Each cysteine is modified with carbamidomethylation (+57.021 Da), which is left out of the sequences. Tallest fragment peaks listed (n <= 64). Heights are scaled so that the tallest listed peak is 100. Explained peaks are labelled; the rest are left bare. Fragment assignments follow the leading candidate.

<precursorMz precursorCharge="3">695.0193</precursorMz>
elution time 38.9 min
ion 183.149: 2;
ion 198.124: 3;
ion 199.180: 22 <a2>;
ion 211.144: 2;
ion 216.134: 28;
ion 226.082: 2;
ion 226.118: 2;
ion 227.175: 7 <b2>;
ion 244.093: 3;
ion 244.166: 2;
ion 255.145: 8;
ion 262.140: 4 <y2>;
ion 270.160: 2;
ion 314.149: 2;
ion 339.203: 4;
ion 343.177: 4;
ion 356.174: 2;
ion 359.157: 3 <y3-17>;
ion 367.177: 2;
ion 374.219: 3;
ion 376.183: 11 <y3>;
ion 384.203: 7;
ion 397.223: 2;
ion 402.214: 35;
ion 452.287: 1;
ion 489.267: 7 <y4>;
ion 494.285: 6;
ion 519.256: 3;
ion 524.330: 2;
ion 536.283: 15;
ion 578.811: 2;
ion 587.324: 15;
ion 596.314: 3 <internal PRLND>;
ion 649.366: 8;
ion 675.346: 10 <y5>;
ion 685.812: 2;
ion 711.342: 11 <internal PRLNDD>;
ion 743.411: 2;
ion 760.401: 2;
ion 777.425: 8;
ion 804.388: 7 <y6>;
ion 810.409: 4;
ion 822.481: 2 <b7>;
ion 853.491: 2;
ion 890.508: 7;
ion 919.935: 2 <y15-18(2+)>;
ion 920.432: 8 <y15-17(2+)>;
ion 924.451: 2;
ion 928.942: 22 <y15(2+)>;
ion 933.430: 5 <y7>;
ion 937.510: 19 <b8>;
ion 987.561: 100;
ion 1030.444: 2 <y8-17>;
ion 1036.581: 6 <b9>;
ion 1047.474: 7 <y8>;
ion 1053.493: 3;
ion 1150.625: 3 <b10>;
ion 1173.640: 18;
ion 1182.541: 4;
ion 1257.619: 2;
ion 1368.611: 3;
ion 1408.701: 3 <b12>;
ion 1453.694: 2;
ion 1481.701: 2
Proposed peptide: ILPRLNDDVNEEWINDK (99%)
Molecular formula: C91H143N25O31
Theoretical neutral mass: 2082.0382 Da
Backbone bonds with an ion: 10 of 16
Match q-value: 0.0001
Protein: NADH-ubiquinone oxidoreductase 78 kDa subunit, mitochondrial (CTHT_0005960, G0RYA1)
Location: 285-301
Measured neutral mass: 2082.036 Da
Order taken from the database: P3-D7, D16-K17

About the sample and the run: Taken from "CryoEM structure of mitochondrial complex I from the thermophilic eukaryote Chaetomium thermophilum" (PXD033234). The material is from Thermochaetoides thermophila. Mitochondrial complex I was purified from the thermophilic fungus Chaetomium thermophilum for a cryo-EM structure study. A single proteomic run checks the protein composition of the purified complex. Recorded for this sample: material: purified mitochondrial complex I. Protease: trypsin. Fragmentation was carried out by HCD, with Orbitrap Fusion Lumos as the instrument.